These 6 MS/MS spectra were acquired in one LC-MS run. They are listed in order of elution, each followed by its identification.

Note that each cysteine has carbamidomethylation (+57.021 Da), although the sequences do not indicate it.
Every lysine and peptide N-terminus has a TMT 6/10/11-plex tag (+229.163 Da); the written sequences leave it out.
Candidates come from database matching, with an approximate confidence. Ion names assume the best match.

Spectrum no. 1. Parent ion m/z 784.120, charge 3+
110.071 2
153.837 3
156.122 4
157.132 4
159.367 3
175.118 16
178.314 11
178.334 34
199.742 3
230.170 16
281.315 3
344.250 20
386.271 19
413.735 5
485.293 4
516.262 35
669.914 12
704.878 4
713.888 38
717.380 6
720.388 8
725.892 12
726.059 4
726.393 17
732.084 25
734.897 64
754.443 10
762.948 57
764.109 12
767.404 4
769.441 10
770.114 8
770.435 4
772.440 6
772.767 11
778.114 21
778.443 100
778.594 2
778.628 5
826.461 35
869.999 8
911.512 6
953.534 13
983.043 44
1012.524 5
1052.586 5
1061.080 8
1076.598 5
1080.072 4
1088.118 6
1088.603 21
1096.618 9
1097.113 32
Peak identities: y1 (175.118) | tag ion (230.170) | b1 (386.271) | b5(2+) (413.735) | y7(2+) (669.914) | y9(2+) (762.948) | p-18(3+) (778.114) | p-17(3+) (778.443) | b5 (826.461) | y11(2+) (869.999) | y13(2+) (983.043) | b7 (1012.524)
First choice: RPEVDGEKYQKGTR, probability 90%

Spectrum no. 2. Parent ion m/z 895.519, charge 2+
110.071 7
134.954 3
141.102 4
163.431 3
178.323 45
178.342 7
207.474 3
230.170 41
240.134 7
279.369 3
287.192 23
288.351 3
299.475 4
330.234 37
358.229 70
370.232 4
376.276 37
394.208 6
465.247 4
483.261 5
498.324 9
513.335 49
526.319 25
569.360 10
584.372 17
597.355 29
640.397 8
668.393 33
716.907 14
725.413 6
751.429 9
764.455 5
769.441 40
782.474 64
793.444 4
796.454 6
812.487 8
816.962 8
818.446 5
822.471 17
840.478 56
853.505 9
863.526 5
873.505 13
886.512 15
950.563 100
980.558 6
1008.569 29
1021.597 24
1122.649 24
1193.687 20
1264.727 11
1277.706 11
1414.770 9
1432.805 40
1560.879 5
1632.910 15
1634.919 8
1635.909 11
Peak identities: imm. H (110.071) | tag ion (230.170) | internal-APA (240.134) | b1 (287.192) | a2 (330.234) | b2 (358.229) | y1 (376.276) | a4 (498.324) | y2 (513.335) | b4 (526.319) | a5 (569.360) | y3 (584.372) | b5 (597.355) | a6 (640.397) | b6 (668.393) | y13(2+) (716.907) | b7-18 (751.429) | y5-18 (764.455) | b7 (769.441) | y5 (782.474) | a8 (812.487) | b8-18 (822.471) | b8 (840.478) | y6 (853.505) | p-18(2+) (886.512) | y7 (950.563) | b10 (1008.569) | y8 (1021.597) | y9 (1122.649) | y10 (1193.687) | y11 (1264.727) | b13 (1277.706) | b14 (1414.770) | y13 (1432.805)
First choice: GAPAAATAPAPTAHK, probability 99%

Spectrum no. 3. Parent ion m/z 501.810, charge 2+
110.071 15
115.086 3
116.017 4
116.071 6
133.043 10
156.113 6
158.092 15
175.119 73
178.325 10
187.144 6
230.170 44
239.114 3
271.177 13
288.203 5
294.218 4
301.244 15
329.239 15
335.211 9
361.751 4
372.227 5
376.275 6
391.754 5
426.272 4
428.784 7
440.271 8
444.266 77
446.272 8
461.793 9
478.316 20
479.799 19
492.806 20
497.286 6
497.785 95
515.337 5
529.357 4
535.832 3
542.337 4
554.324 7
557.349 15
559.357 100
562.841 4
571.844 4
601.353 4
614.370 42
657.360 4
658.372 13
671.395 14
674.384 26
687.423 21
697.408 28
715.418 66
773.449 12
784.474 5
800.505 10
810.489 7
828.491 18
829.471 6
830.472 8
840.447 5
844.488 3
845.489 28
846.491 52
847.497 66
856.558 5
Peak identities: y1-17 (158.092) | y1 (175.119) | tag ion (230.170) | y2-17 (271.177) | y2 (288.203) | a1 (301.244) | b1 (329.239) | y3-17 (372.227) | b2 (444.266) | y4 (446.272) | p-18(2+) (492.806) | a3 (529.357) | b3 (557.349) | y5 (559.357) | b4 (614.370) | y6-17 (657.360) | y6 (674.384) | a5 (687.423) | b5-18 (697.408) | b5 (715.418) | b6-18 (810.489)
First choice: VDLGTLR, probability 99%

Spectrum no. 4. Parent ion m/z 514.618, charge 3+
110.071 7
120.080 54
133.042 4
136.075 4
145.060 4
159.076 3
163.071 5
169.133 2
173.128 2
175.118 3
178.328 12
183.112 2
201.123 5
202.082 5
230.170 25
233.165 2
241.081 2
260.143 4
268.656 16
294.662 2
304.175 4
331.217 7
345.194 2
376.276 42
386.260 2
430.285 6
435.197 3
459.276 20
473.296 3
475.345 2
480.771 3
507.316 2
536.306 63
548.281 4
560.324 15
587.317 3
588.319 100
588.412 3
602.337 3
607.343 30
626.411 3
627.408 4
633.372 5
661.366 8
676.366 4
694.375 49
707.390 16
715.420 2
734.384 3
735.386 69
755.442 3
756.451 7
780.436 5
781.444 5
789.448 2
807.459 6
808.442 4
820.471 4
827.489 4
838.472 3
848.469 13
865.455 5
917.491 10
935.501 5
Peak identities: imm. F (120.080) | imm. C(cam) (133.042) | internal-SA (159.076) | internal-LS-28 (173.128) | internal-LS-18 (183.112) | internal-LS (201.123) | tag ion (230.170) | y2-17(2+) (260.143) | y2(2+) (268.656) | y3(2+) (304.175) | b1 (331.217) | y1 (376.276) | b2 (459.276) | y2 (536.306) | a3 (560.324) | b3 (588.319) | y3 (607.343) | y4-18 (676.366) | y4 (694.375) | a4 (707.390) | b4 (735.386) | y5-18 (789.448) | y5 (807.459) | a5 (820.471) | b5 (848.469) | b6-18 (917.491) | b6 (935.501)
First choice: TQEFLSACK, probability 99%

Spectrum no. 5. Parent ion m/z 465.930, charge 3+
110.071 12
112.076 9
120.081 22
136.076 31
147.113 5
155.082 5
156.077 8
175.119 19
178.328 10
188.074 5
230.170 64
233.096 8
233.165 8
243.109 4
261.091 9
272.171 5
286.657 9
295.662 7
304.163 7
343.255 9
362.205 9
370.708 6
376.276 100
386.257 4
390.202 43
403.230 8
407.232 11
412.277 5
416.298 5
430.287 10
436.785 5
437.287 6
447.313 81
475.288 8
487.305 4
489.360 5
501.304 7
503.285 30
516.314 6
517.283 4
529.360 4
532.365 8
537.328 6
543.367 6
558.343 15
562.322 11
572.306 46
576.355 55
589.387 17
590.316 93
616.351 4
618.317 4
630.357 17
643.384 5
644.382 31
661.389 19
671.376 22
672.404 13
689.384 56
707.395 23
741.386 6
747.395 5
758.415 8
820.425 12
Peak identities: tag ion (230.170) | internal-ME-28 (233.096) | internal-ME (261.091) | a1 (362.205) | y1 (376.276) | b1 (390.202) | y2-17 (430.287) | y2 (447.313) | a2 (475.288) | b2 (503.285) | y3-18 (558.343) | a3 (562.322) | b3-18 (572.306) | y3 (576.355) | b3 (590.316) | a4 (661.389) | b4-18 (671.376) | b4 (689.384) | y4 (707.395) | b5 (820.425)
First choice: CLSVMEAK, probability 99%

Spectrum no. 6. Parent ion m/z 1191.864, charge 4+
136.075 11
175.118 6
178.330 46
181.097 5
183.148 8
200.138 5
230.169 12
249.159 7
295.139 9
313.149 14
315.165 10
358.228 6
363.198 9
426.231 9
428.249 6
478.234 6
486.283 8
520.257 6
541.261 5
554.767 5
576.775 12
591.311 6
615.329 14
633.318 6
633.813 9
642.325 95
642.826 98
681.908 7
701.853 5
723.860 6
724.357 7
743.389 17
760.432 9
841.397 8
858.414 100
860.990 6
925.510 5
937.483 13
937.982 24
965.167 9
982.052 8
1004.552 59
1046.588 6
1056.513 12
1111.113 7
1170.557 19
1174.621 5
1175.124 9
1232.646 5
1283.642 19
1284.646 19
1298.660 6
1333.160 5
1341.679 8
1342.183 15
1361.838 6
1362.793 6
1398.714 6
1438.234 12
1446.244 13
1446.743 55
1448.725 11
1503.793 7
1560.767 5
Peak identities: imm. Y (136.075) | y1 (175.118) | tag ion (230.169) | internal-PTN-18 (295.139) | internal-PTN (313.149) | internal-ISN (315.165) | b1 (358.228) | y3 (363.198) | internal-PTNL (426.231) | internal-ISNL (428.249) | b2 (486.283) | b3 (615.329) | b4 (743.389) | y7 (760.432) | b5 (858.414) | y9 (1004.552) | b7 (1056.513) | b8 (1170.557) | y18(2+) (1174.621) | y18(2+)+i (1175.124) | b9 (1283.642) | b9+i (1284.646) | y23(2+) (1446.244)
First choice: QQEQDPTNLYISNLPLSMDEQELENMLKPFGQVISTR, probability 90%

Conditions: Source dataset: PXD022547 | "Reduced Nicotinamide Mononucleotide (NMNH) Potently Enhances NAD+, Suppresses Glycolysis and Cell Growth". The material is from Homo sapiens. Proteins extracted in 8 M urea, reduced, alkylated, trypsin digested 14 h, TMT sixplex labelled, pooled, desalted, HPLC fractionated; nano-LC-MS/MS on Orbitrap Fusion Lumos in data-dependent acquisition. The sample: material: cultured cells. Digestion was done with trypsin. Fragmentation: HCD; instrument: Orbitrap Fusion Lumos.